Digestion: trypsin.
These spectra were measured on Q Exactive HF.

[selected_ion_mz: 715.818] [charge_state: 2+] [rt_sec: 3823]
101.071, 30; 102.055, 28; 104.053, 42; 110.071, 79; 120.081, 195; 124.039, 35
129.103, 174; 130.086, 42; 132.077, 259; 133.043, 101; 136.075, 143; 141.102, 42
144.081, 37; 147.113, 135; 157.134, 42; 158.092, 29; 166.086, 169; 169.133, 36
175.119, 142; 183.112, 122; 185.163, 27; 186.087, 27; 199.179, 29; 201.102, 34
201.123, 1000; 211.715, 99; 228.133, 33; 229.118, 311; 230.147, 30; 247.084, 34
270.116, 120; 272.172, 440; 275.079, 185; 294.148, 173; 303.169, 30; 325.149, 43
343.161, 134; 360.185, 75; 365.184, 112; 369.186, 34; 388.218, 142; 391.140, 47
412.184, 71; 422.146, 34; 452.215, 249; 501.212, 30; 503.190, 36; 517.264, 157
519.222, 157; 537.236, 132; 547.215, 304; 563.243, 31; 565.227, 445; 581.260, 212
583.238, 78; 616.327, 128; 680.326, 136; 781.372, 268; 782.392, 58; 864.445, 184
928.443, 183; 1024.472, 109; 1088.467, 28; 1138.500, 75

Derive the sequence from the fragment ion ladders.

The 2+ precursor at m/z 715.818 corresponds to a neutral mass of 1429.621 Da.

The y ladder begins at 19.018 (water plus a proton) and is read from the C-terminus:
y1 147.113: +128.095 = K
y2 294.148: +147.035 = M(+15.99)
y3 365.184: +71.036 = A
y4 452.215: +87.031 = S
y5 581.260: +129.045 = E
y6 680.326: +99.066 = V
y7 781.372: +101.046 = T
y8 928.443: +147.071 = F
y9 1088.467: +160.024 = C(+57.02)
Gap from the last y ion to MH+: 342.16 = tentatively R + W, order unknown

b series, reading in from the N-terminus, initial value a proton (1.007):
b2 229.118: +228.111 = tentatively D + L/I, or E + V, or M + P, order unknown
b3 343.161: +114.043 = N
b4 503.190: +160.029 = C(+57.02)

So far the sequence reads {228.111}NC[+57.0215]FTVESAM[+15.9949]K, with masses in place of the unread parts.

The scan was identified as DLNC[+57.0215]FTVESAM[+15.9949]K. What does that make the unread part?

Gap 228.111 -> DL (228.111)
Peptide mass: 1429.622 Da (calculated).

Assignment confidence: 0.99
Peak identities:
m/z 102.055: immonium E
m/z 104.053: immonium M
m/z 120.081: immonium F
m/z 129.103: y1-H2O
m/z 130.086: y1-NH3
m/z 133.043: immonium C(cam)
m/z 147.113: y1
m/z 201.123: a2
m/z 228.133: internal LN
m/z 229.118: b2
m/z 230.147: y2-CH4SO
m/z 247.084: internal NC[+57.0215]-CO
m/z 275.079: internal NC[+57.0215]
m/z 294.148: y2
m/z 325.149: b3-H2O
m/z 343.161: b3
m/z 365.184: y3
m/z 388.218: y4-CH4SO
m/z 422.146: internal NC[+57.0215]F
m/z 452.215: y4
m/z 503.190: b4
m/z 517.264: y5-CH4SO
m/z 563.243: y5-H2O
m/z 581.260: y5
m/z 616.327: y6-CH4SO
m/z 680.326: y6
m/z 781.372: y7
m/z 864.445: y8-CH4SO
m/z 928.443: y8
m/z 1024.472: y9-CH4SO
m/z 1088.467: y9